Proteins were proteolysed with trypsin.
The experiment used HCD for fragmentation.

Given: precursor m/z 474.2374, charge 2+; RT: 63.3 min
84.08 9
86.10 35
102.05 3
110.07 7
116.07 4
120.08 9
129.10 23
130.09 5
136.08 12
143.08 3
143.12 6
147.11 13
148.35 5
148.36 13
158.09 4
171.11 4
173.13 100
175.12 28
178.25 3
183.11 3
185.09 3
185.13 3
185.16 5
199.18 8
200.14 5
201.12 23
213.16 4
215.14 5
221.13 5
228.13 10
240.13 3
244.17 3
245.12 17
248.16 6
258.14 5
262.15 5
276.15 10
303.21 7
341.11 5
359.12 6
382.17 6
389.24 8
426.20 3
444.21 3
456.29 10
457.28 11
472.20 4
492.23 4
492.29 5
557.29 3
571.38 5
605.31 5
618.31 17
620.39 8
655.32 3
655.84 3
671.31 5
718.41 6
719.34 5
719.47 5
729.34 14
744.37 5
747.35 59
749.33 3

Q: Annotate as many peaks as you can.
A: 173.13 (a2) | 747.35 (y6) | 86.10 (imm(L/I)) | 201.12 (b2) | 129.10 (y1-18) | 618.31 (y5) | 729.34 (y6-18) | 147.11 (y1) | 276.15 (y2) | 84.08 (imm(K-17)) | 389.24 (y3) | 359.12 (internal END) | 258.14 (y2-18) | 130.09 (y1-17) | 341.11 (internal END-18) | 472.20 (internal LEND) | 426.20 (b4-18) | 183.11 (b2-18) | 102.05 (imm(E)) | 444.21 (b4)

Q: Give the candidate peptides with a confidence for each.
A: SLENDLEK
Conf.: 0.99